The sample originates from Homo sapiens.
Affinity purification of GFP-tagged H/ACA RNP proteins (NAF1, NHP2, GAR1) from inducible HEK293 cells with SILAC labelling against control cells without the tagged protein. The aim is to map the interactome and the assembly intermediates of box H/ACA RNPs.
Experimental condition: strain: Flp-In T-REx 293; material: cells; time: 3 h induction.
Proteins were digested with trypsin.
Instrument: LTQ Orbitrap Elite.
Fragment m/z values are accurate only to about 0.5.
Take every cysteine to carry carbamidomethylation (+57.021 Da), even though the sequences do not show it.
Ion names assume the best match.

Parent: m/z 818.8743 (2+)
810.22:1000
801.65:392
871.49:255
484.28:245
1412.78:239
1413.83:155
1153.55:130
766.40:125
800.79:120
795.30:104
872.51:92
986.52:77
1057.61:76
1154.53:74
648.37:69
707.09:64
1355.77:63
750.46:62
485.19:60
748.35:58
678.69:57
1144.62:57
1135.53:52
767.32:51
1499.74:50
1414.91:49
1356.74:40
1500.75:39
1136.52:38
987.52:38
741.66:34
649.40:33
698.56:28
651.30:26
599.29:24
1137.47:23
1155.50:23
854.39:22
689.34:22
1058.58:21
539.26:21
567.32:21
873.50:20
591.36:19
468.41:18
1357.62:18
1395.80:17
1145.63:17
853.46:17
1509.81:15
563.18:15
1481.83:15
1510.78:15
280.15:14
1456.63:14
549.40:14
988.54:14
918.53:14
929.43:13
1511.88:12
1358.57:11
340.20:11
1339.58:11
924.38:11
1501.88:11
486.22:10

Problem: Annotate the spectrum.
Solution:
484.28 y4
599.29 y5 +D
871.49 y8 +SAN
986.52 y9 +D
1057.61 y10 +A
1144.62 y11 +S
1355.77 y13 +PN
1412.78 y14 +G
707.09 y14²⁺
1499.74 y15 +S
750.46 y15²⁺
651.30 b7
766.40 b8 +D
1153.55 b12
854.39 y8-NH3
748.35 b8-H2O
1135.53 b12-H2O
1339.58 b14-H2O
810.22 precursor-H2O²⁺
485.19 y4+i
767.32 b8+i
872.51 y8+i
987.52 y9+i
1058.58 y10+i
1145.63 y11+i
1154.53 b12+i
1356.74 y13+i
1413.83 y14+i
1500.75 y15+i

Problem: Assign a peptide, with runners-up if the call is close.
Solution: HSGPNSADSANDGFVR(+6)
Conf.: firm, 99%